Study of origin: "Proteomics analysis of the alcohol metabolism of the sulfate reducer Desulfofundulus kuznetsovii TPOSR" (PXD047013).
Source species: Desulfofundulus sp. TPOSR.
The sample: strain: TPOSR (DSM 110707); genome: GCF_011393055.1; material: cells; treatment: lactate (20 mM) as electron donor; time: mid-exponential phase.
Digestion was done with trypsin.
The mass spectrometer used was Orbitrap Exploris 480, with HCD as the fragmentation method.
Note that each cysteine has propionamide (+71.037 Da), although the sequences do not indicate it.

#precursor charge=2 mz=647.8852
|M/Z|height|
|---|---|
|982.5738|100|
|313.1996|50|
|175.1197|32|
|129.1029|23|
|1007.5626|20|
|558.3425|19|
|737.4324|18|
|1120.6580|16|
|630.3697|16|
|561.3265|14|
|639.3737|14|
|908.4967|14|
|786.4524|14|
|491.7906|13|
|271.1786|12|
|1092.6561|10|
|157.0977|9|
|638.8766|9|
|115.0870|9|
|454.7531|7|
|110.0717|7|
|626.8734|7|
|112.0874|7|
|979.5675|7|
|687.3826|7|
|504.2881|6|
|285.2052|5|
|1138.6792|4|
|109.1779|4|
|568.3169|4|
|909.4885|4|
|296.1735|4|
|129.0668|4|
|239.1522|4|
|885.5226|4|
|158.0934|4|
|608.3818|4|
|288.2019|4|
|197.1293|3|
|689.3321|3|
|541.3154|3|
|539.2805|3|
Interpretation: GVRPVVENGIVR, fair, 80%; alternatively GVRPVVENGVIR, speculative, 20%
The order of two neighbouring residues is in doubt.
Neutral mass: 1293.756 Da
Annotation (top candidate): y_1 +R at 175.1197, y_5 at 558.3425, y_6 +E at 687.3826, y_7 +V at 786.4524, y_8 +V at 885.5226, y_9 +P at 982.5738, y_9^2 at 491.7906, y_10 +R at 1138.6792, b_2 +GV at 157.0977, b_3 +R at 313.1996, b_6 +PVV at 608.3818, b_7 +E at 737.4324, b_9 +NG at 908.4967, b_9^2 at 454.7531, b_11 +IV at 1120.6580, y_1-17 at 158.0934, y_5-17 at 541.3154, y_10-17^2 at 561.3265, b_3-17 at 296.1735, a_2 at 129.1029, a_3 at 285.2052, a_11 at 1092.6561, parent-18^2 at 638.8766, parent-17^2 at 639.3737, internal PV at 197.1293, imm(R-17) at 112.0874